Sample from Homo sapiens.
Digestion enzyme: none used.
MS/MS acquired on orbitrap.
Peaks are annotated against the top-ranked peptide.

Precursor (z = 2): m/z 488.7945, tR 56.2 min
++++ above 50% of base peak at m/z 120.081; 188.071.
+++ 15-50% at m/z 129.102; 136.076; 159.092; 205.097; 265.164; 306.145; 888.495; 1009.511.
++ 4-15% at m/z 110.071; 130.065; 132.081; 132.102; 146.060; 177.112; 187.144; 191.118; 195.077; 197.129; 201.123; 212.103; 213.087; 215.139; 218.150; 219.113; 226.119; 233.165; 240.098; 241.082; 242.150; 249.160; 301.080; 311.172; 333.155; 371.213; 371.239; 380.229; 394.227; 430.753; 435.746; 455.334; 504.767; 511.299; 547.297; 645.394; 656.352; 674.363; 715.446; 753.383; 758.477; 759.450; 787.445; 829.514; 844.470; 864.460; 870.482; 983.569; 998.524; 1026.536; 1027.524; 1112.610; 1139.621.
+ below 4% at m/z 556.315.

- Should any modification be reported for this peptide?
  No, nothing to report.

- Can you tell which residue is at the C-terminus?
  A, that is, alanine.

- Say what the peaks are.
    218.150 y2
  645.394 y6
  758.477 y7
  829.514 y8
  219.113 b2
  201.123 y2-NH3
  556.315 b5-NH3
  191.118 a2
  120.081 imm(F)

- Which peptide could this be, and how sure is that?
  FAILQSVKA (prob. 85%); alternatively FAILSAKNL (prob. 10%)

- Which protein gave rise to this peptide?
  Parafibromin (CDC73, Q6P1J9), residues 250 to 258.

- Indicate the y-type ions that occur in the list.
  y2, y6, y7 and y8.

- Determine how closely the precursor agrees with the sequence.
  We calculate m/z 488.7949, so the error is -0.9 ppm.

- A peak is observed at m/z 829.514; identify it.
  The annotation at m/z 829.514 is y8, which stands for the last 8 residues (AILQSVKA), charge 1+.